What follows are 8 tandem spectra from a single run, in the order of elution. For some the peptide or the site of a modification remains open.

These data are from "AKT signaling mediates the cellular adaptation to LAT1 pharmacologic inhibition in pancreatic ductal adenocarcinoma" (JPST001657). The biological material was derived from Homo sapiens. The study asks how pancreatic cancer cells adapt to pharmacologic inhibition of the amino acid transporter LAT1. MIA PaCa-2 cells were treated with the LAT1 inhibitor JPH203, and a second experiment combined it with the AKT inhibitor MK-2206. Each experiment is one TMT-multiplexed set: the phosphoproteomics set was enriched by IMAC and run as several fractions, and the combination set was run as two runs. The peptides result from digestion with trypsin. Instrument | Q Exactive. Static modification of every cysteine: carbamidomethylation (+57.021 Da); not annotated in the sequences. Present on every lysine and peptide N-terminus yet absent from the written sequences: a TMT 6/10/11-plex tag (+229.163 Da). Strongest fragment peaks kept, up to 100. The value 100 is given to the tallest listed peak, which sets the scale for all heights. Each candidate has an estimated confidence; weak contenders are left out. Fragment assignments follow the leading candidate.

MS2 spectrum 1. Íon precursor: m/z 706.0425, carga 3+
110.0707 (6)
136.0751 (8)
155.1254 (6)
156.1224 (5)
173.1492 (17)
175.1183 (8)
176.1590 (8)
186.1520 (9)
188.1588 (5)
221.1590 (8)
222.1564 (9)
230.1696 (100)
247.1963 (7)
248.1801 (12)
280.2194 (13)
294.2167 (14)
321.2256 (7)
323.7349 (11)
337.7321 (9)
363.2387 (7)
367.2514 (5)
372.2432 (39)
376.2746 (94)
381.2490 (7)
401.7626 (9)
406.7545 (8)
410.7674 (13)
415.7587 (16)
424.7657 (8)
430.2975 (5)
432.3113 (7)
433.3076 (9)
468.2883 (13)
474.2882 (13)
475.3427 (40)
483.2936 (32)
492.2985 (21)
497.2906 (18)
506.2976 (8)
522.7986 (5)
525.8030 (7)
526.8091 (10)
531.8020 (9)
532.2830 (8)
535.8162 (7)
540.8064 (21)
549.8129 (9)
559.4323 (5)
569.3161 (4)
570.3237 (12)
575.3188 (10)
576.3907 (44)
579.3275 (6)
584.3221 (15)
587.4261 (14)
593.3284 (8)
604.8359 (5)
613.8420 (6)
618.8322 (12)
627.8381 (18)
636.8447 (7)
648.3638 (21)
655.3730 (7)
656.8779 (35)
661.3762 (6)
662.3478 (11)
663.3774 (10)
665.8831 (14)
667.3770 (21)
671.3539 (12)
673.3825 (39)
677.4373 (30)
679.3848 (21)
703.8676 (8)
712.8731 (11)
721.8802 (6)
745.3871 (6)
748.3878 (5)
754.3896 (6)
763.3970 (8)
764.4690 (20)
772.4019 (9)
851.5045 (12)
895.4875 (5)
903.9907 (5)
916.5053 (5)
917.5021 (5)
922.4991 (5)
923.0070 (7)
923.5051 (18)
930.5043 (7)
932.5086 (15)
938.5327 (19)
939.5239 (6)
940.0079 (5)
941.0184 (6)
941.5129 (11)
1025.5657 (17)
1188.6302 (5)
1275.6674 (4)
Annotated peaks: intact tag (230.1696), y1 (376.2746), y3 (576.3907), y2 (475.3427), b3-H3PO4++ (372.2432), precursor-H3PO4+++ (673.3825), y4 (677.4373), b6-H3PO4++ (540.8064), y5 (764.4690), y7 (938.5327), b8-H3PO4++ (627.8381), b5-H3PO4++ (497.2906), y8 (1025.5657), b4-H3PO4++ (415.7587), b7-H3PO4++ (584.3221), b1 (587.4261), b1++ (294.2167), y6 (851.5045), b9-H3PO4++ (671.3539), b11-H3PO4++ (772.4019), b2++ (337.7321), Imm-Y (136.0751), b10-H3PO4++ (721.8802), y9 (1188.6302), a1 (559.4323), y10 (1275.6674)
Likeliest peptide: KSS[Phospho]SYSSSSTTVK - likely / KSSS[Phospho]YSSSSTTVK - long shot

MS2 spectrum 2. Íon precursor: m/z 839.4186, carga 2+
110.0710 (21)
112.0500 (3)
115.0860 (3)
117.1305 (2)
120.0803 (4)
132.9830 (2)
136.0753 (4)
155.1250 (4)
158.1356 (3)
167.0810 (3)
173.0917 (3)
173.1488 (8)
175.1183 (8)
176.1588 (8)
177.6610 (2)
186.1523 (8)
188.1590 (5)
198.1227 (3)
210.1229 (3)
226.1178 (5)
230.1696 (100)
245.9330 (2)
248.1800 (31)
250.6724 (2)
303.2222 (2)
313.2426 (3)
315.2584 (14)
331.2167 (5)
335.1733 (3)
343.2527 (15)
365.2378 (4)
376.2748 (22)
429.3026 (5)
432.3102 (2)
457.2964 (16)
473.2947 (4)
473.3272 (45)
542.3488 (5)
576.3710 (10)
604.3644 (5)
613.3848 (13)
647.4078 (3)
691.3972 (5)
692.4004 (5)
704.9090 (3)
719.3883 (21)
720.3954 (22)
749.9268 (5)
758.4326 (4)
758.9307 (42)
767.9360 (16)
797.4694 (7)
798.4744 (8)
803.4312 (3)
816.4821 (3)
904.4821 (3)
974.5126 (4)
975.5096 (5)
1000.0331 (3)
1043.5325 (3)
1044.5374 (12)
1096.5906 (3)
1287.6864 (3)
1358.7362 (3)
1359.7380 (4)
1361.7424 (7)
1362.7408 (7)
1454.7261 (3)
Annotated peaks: intact tag (230.1696), y2 (473.3272), y1 (376.2748), b4 (719.3883), b2 (457.2964), b1 (343.2527), a1 (315.2584), y4-H3PO4 (613.3848), a3 (576.3710), a2 (429.3026), b3 (604.3644), y3-H3PO4 (542.3488), a4 (691.3972), b7-CH4SO iso1 (975.5096), Imm-F (120.0803), b7-CH4SO (974.5126)
Likeliest peptide: LNFDM[Oxidation]TAS[Phospho]PK - near certain
Modifications: oxidation on M5 and phosphorylation on S8 | Theoretical neutral mass: 1676.8251 Da

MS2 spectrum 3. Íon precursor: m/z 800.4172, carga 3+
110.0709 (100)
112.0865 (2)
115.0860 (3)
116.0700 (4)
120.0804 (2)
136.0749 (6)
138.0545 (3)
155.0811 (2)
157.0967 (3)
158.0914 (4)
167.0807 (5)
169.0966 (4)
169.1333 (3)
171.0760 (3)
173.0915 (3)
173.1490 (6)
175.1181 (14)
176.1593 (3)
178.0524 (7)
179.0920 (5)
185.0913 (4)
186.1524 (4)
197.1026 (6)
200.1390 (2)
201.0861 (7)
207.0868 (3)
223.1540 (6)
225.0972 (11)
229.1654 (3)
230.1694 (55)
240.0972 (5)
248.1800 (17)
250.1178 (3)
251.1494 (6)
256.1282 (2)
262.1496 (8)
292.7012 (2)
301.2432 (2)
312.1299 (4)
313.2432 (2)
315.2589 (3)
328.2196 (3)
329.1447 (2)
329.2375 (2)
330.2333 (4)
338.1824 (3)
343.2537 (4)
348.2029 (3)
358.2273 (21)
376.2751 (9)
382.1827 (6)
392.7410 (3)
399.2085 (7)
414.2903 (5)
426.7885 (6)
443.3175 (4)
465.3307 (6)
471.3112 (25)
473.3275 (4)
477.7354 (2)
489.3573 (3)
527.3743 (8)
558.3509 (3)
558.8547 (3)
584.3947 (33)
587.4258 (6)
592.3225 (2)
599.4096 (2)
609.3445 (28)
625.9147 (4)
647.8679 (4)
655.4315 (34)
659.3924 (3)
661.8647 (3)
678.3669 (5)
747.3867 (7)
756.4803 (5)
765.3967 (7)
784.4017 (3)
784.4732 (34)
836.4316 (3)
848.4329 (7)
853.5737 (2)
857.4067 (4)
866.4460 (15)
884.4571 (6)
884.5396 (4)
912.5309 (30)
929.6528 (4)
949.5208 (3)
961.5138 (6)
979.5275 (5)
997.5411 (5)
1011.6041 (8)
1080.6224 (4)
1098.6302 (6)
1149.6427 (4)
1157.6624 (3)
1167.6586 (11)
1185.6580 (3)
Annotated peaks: Imm-H (110.0709), intact tag (230.1694), b4 (655.4315), b5 (784.4732), b3 (584.3947), b6 (912.5309), y5 (609.3445), b2 (471.3112), b1 (358.2273), y8-H3PO4 (866.4460), y1 (175.1181), b9-H2O (1167.6586), internal-SH (225.0972), b7 (1011.6041), y2 (262.1496), y3 (399.2085), internal-AE (201.0861), y7-H3PO4 (765.3967), internal-SH-CO (197.1026), internal-HI-CO (223.1540), b8 (1098.6302), y3-NH3 (382.1827), internal-HI (251.1494), y6-H3PO4 (678.3669), y9-H3PO4 (979.5275), a5 (756.4803), a1 (330.2333), a2 (443.3175), b8-H2O (1080.6224), internal-SSH (312.1299), a6 (884.5396), y1-NH3 (158.0914), internal-PLH (348.2029), internal-SH-H2O (207.0868), b10++ (661.8647), b9 (1185.6580), a9 (1157.6624), internal-AE-CO (173.0915), internal-SHI (338.1824), internal-AEQ (329.1447), y5-NH3 (592.3225), Imm-R-NH3 (112.0865)
Likeliest peptide: QLLAEQVSSHITSS[Phospho]PLHSR - very likely
Modifications: phosphorylation on S14 | Theoretical neutral mass: 2398.2209 Da

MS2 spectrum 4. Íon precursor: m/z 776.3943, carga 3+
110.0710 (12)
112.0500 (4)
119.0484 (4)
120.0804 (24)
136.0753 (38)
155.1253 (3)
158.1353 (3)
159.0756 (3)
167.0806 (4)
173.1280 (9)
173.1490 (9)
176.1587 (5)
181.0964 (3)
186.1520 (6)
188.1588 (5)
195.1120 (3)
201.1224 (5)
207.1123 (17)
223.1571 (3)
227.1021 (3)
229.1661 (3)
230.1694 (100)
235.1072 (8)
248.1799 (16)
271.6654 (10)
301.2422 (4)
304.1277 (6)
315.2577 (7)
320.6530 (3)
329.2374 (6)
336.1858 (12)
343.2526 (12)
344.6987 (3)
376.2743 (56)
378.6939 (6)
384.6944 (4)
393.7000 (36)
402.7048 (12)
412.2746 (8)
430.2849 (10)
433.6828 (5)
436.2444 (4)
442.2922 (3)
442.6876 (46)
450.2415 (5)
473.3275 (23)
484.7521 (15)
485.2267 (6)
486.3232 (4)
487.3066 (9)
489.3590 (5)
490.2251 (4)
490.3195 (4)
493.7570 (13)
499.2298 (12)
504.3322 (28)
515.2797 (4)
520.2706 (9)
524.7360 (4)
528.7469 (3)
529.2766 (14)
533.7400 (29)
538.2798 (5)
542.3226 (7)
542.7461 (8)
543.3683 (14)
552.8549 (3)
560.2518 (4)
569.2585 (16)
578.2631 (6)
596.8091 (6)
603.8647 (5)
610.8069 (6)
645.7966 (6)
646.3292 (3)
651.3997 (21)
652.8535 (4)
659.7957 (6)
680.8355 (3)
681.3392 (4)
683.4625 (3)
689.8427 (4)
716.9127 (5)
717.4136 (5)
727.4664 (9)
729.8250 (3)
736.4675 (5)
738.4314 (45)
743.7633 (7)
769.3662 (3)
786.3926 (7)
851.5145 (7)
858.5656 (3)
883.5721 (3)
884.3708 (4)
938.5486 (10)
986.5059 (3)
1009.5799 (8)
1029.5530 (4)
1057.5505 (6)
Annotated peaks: intact tag (230.1694), y1 (376.2743), b5++ (442.6876), y4 (738.4314), Imm-Y (136.0753), b5-H3PO4++ (393.7000), b7-H2O++ (533.7400), y2 (504.3322), Imm-F (120.0804), y3 (651.3997), internal-AY-CO (207.1123), b8-H2O++ (569.2585), b8-H3PO4++ (529.2766), b7-H3PO4++ (493.7570), b4-H3PO4++ (336.1858), b6++ (499.2298), b3-H3PO4++ (271.6654), y6 (938.5486), y2-NH3 (487.3066), internal-LS-CO (173.1280), y7 (1009.5799), b7++ (542.7461), internal-AY (235.1072), y5 (851.5145), b3-H3PO4 (542.3226), b5-H3PO4 (786.3926), b9-H3PO4++ (610.8069), b8++ (578.2631), b9++ (659.7957), b8-H3PO4 (1057.5505), internal-LS (201.1224), b6-H3PO4++ (450.2415), b5-H2O++ (433.6828), b11-H3PO4++ (689.8427), y2-H2O (486.3232), b5 (884.3708), b6-H2O++ (490.2251), b10-H3PO4++ (646.3292), internal-SA (159.0756), b11-H2O++ (729.8250), b7-H3PO4 (986.5059), b3++ (320.6530)
Likeliest peptide: RSS[Phospho]EDLSAYASISFQK - likely / RS[Phospho]SEDLSAYASISFQK - long shot

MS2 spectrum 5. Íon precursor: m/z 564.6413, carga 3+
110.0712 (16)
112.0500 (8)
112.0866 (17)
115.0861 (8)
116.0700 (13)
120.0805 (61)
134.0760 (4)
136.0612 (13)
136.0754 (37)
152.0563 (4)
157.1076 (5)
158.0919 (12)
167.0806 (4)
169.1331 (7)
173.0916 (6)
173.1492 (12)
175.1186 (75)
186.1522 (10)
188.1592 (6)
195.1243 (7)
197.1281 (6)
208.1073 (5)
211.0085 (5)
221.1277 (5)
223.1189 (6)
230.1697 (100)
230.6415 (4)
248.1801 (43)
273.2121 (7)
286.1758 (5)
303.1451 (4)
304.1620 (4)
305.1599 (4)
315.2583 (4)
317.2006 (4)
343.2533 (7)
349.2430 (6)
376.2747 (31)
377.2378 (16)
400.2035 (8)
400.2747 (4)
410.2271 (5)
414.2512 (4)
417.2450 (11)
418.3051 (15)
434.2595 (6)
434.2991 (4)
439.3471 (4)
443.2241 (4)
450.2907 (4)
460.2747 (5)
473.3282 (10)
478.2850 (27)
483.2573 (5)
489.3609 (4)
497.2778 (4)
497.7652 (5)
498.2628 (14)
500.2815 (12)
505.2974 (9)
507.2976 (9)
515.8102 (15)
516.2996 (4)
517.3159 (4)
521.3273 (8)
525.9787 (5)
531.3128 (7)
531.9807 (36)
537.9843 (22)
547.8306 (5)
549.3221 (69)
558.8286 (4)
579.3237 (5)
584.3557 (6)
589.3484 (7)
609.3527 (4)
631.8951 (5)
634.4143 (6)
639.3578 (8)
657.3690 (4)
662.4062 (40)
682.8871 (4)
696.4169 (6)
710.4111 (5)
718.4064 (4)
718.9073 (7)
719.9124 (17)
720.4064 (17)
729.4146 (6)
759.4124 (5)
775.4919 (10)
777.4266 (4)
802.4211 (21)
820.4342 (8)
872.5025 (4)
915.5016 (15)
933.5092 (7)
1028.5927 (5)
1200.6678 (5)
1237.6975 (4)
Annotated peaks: intact tag (230.1697), y1 (175.1186), b3 (549.3221), Imm-F (120.0805), b4 (662.4062), Imm-Y (136.0754), precursor-H3PO4+++ (531.9807), b2 (478.2850), Imm-R-NH3 (112.0866), b1 (377.2378), y4-H3PO4 (500.2815), y1-NH3 (158.0919), y3 (417.2450), b5 (775.4919), a3 (521.3273), b8-H3PO4++ (589.3484), b3-H2O (531.3128), a4 (634.4143), internal-TA (173.0916), a1 (349.2430), internal-TAI (286.1758), y6-H3PO4++ (410.2271), b7++ (547.8306), y1-H2O (157.1076), b2-H2O (460.2747), b10-H3PO4++ (710.4111), y10-H3PO4++ (609.3527), a2 (450.2907), y9-H3PO4++ (558.8286), y2 (304.1620)
Likeliest peptide: FTAILYRT[Phospho]LER - near certain
Modifications: phosphorylation on T8 | Theoretical neutral mass: 1690.9010 Da

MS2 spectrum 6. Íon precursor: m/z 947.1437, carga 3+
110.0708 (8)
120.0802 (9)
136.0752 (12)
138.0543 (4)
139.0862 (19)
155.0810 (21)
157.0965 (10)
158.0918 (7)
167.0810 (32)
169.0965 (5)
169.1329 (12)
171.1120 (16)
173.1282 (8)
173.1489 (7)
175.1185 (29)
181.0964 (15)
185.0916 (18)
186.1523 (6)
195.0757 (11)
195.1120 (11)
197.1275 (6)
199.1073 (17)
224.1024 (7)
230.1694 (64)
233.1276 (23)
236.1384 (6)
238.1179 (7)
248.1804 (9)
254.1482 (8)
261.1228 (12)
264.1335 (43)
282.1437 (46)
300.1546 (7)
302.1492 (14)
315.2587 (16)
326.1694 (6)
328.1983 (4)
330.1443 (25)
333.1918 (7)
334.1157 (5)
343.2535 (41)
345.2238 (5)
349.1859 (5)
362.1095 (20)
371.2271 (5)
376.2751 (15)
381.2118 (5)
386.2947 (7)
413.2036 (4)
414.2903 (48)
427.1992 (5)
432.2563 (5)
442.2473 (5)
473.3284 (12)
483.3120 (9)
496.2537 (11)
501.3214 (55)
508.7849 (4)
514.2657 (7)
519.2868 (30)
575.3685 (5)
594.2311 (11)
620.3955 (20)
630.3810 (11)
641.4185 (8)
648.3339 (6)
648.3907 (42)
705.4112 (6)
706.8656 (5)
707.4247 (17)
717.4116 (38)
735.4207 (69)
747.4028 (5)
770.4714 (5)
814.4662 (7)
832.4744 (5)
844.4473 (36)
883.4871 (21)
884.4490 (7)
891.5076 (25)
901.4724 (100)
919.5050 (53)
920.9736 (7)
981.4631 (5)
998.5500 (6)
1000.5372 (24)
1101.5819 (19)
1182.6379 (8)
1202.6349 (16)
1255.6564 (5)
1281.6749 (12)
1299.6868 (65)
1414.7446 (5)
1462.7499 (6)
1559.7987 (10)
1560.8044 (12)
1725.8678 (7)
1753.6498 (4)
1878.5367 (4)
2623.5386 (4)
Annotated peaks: y9 (901.4724), b5 (735.4207), y13 (1299.6868), intact tag (230.1694), b3 (501.3214), b7 (919.5050), b2 (414.2903), internal-PSP (282.1437), internal-PSP-H2O (264.1335), b4 (648.3907), b1 (343.2535), b5-H2O (717.4116), y8 (844.4473), internal-SP-H2O (167.0810), y5 (519.2868), y1 (175.1185), a7 (891.5076), y10 (1000.5372), internal-PY-CO (233.1276), internal-GP (155.0810), a4 (620.3955), internal-PPS[Phospho] (362.1095), y11 (1101.5819), internal-SP (185.0916), internal-PT (199.1073), a5 (707.4247), a1 (315.2587), internal-GL (171.1120), y12 (1202.6349), internal-PT-H2O (181.0964), internal-PV-CO (169.1329), a3 (473.3284), internal-PY (261.1228), y15 iso1 (1560.8044), y13-H2O (1281.6749), Imm-Y (136.0752), b4-H2O (630.3810), internal-PP (195.1120), internal-VG (157.0965), y15 (1559.7987), Imm-F (120.0802), b3-H2O (483.3120), internal-VGP (254.1482), b10-H3PO4 (1182.6379), y1-NH3 (158.0918), y17-H3PO4 (1725.8678), b6-H2O (814.4662), y9-NH3 (884.4490), internal-PTT (300.1546), a2 (386.2947), y6 (648.3339), internal-PV (197.1275), b8-H2O (998.5500), internal-PVE (326.1694), y14 (1462.7499), b6 (832.4744), y7 (747.4028), y4 (432.2563), y3 (345.2238), internal-PVES (413.2036), y3-NH3 (328.1983)
Likeliest peptide: LASFSPSPPS[Phospho]PYPTTVGPVESSGLR - very likely / LASFSPS[Phospho]PPSPYPTTVGPVESSGLR - long shot
Modifications: phosphorylation on S10 | Theoretical neutral mass: 2838.4044 Da

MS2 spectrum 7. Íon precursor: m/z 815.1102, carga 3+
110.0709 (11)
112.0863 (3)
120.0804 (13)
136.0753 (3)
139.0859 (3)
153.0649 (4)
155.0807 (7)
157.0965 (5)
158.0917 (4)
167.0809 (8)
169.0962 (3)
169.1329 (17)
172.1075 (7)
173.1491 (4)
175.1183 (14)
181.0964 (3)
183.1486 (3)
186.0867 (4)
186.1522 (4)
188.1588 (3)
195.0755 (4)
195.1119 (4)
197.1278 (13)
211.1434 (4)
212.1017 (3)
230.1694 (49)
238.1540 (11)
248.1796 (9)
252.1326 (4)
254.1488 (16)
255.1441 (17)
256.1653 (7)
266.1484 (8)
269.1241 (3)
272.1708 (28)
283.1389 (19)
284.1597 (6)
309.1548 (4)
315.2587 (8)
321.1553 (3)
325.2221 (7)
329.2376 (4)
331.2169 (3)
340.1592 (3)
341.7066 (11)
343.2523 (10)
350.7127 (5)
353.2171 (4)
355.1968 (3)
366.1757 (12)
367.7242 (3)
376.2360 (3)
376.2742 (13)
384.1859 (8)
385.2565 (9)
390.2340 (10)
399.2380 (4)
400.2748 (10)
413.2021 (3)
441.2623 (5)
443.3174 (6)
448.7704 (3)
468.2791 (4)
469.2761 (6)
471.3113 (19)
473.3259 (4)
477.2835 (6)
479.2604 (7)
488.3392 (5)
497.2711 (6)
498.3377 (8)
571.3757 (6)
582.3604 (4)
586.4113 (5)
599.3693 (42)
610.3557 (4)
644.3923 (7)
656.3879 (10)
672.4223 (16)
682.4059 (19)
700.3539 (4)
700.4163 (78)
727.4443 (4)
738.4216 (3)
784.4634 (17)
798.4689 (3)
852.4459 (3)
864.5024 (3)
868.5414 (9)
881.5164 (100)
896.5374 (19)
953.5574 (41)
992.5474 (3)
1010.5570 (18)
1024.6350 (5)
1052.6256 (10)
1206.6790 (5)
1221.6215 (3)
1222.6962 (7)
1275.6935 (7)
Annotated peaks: y8 (881.5164), b5 (700.4163), intact tag (230.1694), b4 (599.3693), b8 (953.5574), y2 (272.1708), internal-PGQ (283.1389), b3 (471.3113), b5-H2O (682.4059), b7 (896.5374), y9 (1010.5570), y7 (784.4634), internal-PV-CO (169.1329), y2-NH3 (255.1441), internal-PVG (254.1488), a5 (672.4223), y1 (175.1183), internal-PV (197.1278), b9 (1052.6256), b1 (343.2523), b2 (400.2748), a7 (868.5414), y3 (385.2565), a1 (315.2587), internal-PGQT (384.1859), y4 (498.3377), internal-PG (155.0807), internal-VGV (256.1653), b11-H3PO4 (1222.6962), a3 (443.3174), a4 (571.3757), y9-NH3++ (497.2711), internal-VG (157.0965), a9 (1024.6350), y8++ (441.2623), y11-H3PO4 (1206.6790), internal-PGQTLL (610.3557), internal-PVGV (353.2171), internal-LP (211.1434), y5-NH3 (582.3604), y6 (727.4443), internal-GQ (186.0867), y1-NH3 (158.0917), internal-LP-CO (183.1486), Imm-R-NH3 (112.0863), internal-TPVG (355.1968), y9-H2O (992.5474)
Likeliest peptide: LGAQTPVGVST[Phospho]LEPGQTLLPR - likely / LGAQTPVGVS[Phospho]TLEPGQTLLPR - long shot

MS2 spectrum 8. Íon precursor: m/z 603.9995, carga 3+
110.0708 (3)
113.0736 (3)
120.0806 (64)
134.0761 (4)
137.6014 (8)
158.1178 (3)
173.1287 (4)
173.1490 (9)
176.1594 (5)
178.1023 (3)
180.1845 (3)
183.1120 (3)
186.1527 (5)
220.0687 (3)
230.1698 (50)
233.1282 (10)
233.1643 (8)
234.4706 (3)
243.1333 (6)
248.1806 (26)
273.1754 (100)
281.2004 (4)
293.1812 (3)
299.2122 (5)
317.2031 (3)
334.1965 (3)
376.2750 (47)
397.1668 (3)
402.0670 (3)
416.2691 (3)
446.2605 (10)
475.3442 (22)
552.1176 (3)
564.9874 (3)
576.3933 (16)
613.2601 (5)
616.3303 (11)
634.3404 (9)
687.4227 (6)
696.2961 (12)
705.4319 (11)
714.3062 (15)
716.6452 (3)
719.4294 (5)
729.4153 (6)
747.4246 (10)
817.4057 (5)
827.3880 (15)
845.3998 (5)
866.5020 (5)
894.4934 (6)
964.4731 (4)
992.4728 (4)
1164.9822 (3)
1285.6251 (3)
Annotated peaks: Imm-F (120.0806), intact tag (230.1698), y1 (376.2750), y2 (475.3442), y3 (576.3933), b4-H2O (714.3062), b5-H2O (827.3880), y4 (705.4319), b5-H3PO4 (747.4246), b2-H3PO4 (446.2605), b4-H3PO4 (634.3404), b6-H3PO4 (894.4934), y4-H2O (687.4227), internal-LE (243.1333), b3-H2O (613.2601), b5 (845.3998), a5 (817.4057), b6 (992.4728), a6 (964.4731), b1 (397.1668)
Likeliest peptide: S[Phospho]FSTLFLETVK - likely / SFS[Phospho]TLFLETVK - long shot